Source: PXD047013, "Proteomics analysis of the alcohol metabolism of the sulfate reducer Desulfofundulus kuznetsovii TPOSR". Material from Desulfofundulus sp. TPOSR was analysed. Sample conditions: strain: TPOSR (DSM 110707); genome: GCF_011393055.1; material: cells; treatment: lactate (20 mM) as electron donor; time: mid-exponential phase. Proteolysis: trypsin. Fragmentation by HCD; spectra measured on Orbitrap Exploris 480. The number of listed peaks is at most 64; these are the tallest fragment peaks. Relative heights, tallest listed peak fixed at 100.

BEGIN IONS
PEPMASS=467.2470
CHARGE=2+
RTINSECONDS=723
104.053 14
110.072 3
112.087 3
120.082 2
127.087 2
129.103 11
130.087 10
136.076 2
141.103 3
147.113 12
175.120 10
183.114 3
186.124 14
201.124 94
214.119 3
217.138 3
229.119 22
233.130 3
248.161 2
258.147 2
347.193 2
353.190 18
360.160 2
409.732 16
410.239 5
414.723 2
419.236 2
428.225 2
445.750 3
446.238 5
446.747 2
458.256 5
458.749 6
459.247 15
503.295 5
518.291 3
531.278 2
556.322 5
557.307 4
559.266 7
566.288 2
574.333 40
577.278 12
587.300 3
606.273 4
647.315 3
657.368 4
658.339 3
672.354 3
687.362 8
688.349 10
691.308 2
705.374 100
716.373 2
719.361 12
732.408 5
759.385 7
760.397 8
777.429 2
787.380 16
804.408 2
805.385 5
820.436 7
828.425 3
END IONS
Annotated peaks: 147.113 y1 +K | 347.193 y3 +AE | 503.295 y4 +R | 574.333 y5 +A | 705.374 y6 +M | 353.190 y6²⁺ | 409.732 y7²⁺ +L | 229.119 b2 +DL | 360.160 b3 +M | 587.300 b5 +AR | 658.339 b6 +A | 787.380 b7 +E | 129.103 y1-H2O | 130.087 y1-NH3 | 258.147 y2-H2O | 556.322 y5-H2O | 557.307 y5-NH3 | 687.362 y6-H2O | 688.349 y6-NH3 | 201.124 a2 | 759.385 a7 | 428.225 internal-ARAE | 104.053 immonium M | 112.087 immonium R-NH3
Hits: {"DLMARAEK": "high, 99%"}
PTMs: none
Elemental formula: C38H68N12O13S
Calculated monoisotopic mass: 932.4750 Da
Error: +4.8 ppm
Protein: Phosphoglycerate kinase (pgk, A0A1M6C497)
Measured neutral mass: 932.479 Da
Residues the ladder does not order: none